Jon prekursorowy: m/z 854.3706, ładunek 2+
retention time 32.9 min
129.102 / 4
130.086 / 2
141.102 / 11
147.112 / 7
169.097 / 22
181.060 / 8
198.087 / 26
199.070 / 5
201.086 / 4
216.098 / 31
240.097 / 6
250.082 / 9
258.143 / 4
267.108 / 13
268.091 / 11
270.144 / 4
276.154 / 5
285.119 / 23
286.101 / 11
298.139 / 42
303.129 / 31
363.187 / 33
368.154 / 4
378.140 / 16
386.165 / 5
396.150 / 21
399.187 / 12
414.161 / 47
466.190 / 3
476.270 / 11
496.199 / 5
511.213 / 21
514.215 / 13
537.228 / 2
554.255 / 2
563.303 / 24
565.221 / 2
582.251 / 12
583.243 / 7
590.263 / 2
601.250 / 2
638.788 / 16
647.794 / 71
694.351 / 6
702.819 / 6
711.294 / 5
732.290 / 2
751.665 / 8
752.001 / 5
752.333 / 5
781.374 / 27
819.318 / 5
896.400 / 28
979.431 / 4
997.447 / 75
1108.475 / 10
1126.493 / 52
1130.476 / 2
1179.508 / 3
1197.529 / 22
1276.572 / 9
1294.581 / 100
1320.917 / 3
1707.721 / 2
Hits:
#1 [Gln->pyro-Glu]-QSSQPAETDSMSLSEK: 0.99
Molecular formula: C68H110N18O31S
Intensity explained: 89%
Source protein: Zinc finger C3HC-type protein 1 (ZC3HC1, Q86WB0)
Location: 470-485
Taxon: Homo sapiens
Measured neutral mass: 1706.727 Da
Residues the ladder does not order: Q1-S2, S10-M11
What each peak is:
y1-H2O 129.102
y1-NH3 130.086
int. PA-CO 141.102
y1 147.112
int. PA 169.097
b2-H2O 181.060
int. SQ-H2O 198.087
b2 199.070
int. AE 201.086
int. SQ 216.098
y2-H2O 258.143
b3-H2O 268.091
y2 276.154
int. SSQ-H2O 285.119
b3 286.101
int. PAE 298.139
int. SSQ 303.129
y3 363.187
a4 386.165
b4-H2O 396.150
int. PAET 399.187
b4 414.161
y4 476.270
b5 511.213
int. PAETD 514.215
a6 554.255
y5 563.303
b6-NH3 565.221
b6 582.251
y11-H2O++ 590.263
y12-H2O++ 638.788
y12++ 647.794
y13-H2O++ 702.819
b7 711.294
y7 781.374
y8 896.400
y9-H2O 979.431
y9 997.447
y10-H2O 1108.475
y10 1126.493
y11-H2O 1179.508
y11 1197.529
y12-H2O 1276.572
y12 1294.581

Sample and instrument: Sample from Homo sapiens. Enzymatic digestion was performed using trypsin. Fragmentation was carried out by HCD.